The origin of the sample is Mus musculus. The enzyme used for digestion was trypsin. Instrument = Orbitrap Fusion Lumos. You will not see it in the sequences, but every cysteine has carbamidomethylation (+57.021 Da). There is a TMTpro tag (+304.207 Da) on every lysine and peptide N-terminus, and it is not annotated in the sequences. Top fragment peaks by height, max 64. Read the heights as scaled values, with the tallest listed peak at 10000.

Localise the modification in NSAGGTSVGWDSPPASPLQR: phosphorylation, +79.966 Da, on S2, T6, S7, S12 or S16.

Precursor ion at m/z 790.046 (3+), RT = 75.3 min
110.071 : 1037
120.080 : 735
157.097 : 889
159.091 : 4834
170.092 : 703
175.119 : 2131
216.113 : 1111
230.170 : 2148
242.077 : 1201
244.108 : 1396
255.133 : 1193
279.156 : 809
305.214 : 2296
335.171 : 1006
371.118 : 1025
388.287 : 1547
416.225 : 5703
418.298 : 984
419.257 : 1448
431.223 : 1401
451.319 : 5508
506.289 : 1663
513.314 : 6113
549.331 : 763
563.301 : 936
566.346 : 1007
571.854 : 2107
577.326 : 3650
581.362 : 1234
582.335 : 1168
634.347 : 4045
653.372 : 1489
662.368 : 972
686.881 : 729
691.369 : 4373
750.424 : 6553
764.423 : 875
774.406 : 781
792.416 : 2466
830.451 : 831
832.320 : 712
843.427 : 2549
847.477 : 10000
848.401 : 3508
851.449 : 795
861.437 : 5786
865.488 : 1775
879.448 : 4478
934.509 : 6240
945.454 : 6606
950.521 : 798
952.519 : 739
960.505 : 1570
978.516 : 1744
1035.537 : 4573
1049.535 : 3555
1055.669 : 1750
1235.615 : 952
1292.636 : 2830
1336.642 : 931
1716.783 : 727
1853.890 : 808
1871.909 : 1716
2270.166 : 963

Result: site S16, NSAGGTSVGWDSPPAS[+79.9663]PLQR. A modification at S16 accounts for y7 at 848.401 and y8 at 945.454, whereas one at S12 does not. b7 at 879.448, y8 at 945.454 and b9 at 1035.537: consistent with S16, not with S7. Take b7 at 879.448, y8 at 945.454 and b9 at 1035.537: this evidence fits S16 and not T6.

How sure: high, 99%
Peak identities: 175.12 (y1) | 513.31 (y4) | 848.40 (y7) | 945.45 (y8) | 419.26 (b1) | 506.29 (b2) | 577.33 (b3) | 634.35 (b4) | 691.37 (b5) | 792.42 (b6) | 879.45 (b7) | 978.52 (b8) | 1035.54 (b9) | 1336.64 (b11) | 582.34 (y5-H3PO4) | 653.37 (y6-H3PO4) | 750.42 (y7-H3PO4) | 847.48 (y8-H3PO4) | 934.51 (y9-H3PO4) | 1049.54 (y10-H3PO4) | 1235.62 (y11-H3PO4) | 1292.64 (y12-H3PO4) | 1716.78 (y16-H2O) | 774.41 (b6-H2O) | 861.44 (b7-H2O) | 960.51 (b8-H2O) | 549.33 (a3) | 764.42 (a6) | 851.45 (a7) | 950.52 (a8) | 157.10 (int. VG) | 216.11 (int. GW-CO) | 244.11 (int. GW) | 159.09 (Imm-W) | 305.21 (tag ion)